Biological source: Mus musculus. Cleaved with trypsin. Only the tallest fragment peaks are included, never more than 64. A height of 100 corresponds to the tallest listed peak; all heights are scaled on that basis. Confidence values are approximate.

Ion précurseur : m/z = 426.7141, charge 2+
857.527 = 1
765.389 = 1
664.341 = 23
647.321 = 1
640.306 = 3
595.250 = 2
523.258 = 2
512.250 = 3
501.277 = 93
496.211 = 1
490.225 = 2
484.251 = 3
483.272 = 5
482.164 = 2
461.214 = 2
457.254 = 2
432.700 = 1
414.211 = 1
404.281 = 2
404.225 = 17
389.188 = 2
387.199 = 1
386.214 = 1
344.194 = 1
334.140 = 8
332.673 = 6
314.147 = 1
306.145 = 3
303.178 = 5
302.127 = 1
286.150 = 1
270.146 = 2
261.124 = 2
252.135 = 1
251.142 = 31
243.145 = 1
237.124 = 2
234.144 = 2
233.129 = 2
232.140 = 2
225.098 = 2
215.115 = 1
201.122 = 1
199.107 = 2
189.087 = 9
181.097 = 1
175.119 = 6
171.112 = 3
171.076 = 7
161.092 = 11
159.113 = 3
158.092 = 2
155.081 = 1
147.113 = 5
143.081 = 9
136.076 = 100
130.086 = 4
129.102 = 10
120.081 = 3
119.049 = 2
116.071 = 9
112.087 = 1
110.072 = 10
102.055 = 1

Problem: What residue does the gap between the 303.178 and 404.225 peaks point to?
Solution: Taking the difference yields 101.047, in agreement with threonine (T), residue mass 101.048.

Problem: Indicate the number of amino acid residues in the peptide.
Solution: 8 residues.

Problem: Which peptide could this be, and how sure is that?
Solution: STYPTAGR
Confidence: 0.99

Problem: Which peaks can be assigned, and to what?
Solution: 136.076: imm Y | 501.277: y5 | 251.142: y5++ | 664.341: y6 | 404.225: y4 | 161.092: a2 | 189.087: b2 | 334.140: b3-H2O | 171.076: b2-H2O | 175.119: y1 | 332.673: y6++ | 303.178: y3 | 483.272: y5-H2O | 484.251: y5-NH3 | 171.112: int PT-CO | 199.107: int PT | 233.129: int YP-CO | 158.092: y1-NH3 | 261.124: int YP | 270.146: int PTA | 232.140: y2 | 252.135: int PTA-H2O | 647.321: y6-NH3 | 112.087: imm R-NH3 | 181.097: int PT-H2O | 286.150: y3-NH3 | 386.214: y4-H2O | 387.199: y4-NH3 | 765.389: y7 | 215.115: y2-NH3

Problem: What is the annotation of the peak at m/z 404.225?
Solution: The identity of the m/z 404.225 peak is y4: the last 4 residues (TAGR), charge 1+.

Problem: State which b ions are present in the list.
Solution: b2.

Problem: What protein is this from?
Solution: Sucrase-isomaltase, intestinal (Sis, F8VQM5), residues 1476 to 1483.

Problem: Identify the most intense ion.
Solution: The annotation at m/z 136.076 is imm Y, which stands for the immonium ion of tyrosine.